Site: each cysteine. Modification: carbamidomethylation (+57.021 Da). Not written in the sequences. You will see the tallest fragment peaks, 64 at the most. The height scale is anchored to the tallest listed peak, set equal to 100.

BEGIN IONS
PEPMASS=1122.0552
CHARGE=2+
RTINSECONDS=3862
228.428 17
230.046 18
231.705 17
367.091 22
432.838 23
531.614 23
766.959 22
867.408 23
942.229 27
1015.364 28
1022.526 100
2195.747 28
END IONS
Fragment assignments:
1022.526 → y10
Peptide: LYSCVGDVVLDPFSGSGTTLR
Confidence: 0.60
Could also be: another sequence or form [0.40]
Precursor neutral mass: 2242.096 Da

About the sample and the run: Experimental condition: organism: Helicobacter pylori. Proteins were proteolysed with trypsin.